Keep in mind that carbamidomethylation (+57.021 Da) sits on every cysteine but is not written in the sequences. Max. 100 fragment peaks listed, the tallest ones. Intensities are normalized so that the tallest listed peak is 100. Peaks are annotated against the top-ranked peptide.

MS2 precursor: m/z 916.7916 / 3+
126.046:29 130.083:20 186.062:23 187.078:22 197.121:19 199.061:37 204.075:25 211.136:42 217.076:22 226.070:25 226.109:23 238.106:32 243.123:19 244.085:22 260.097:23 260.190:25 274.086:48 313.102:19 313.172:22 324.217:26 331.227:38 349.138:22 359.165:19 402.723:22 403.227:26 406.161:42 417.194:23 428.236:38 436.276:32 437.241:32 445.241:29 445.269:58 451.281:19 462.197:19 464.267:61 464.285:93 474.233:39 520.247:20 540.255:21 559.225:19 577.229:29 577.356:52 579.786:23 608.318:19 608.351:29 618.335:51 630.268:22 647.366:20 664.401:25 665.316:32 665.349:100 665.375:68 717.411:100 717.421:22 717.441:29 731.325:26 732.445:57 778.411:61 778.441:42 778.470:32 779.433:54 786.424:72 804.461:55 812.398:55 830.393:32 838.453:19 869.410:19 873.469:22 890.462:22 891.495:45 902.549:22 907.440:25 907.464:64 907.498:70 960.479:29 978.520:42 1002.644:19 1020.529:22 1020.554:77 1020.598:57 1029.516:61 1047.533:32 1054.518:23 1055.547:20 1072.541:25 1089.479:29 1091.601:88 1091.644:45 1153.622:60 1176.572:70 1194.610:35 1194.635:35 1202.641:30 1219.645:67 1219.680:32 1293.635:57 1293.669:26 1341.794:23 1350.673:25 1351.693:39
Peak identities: 130.083 y1-NH3 | 331.227 y3 | 445.241 y8-H2O²⁺ | 445.269 y4 | 608.351 y5 | 665.349 y6 | 778.441 y7 | 890.462 y8-NH3 | 907.498 y8 | 978.520 b10-H2O | 1020.554 y9 | 1091.601 y10 | 1194.635 y23-H2O²⁺ | 1202.641 y11-NH3 | 1219.680 y11 | 1350.673 y12
Best match: NMPLIPGVSSSSEVMQALELGYNALK (0.90)
PTMs: none
Calculated monoisotopic mass: 2747.3874 Da
Error: -12.5 ppm
Order taken from the database: N1-V14, A24-K26

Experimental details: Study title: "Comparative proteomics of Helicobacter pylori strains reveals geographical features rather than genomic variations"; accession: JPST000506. Conditions of this sample: organism: Helicobacter pylori. The protease here was trypsin.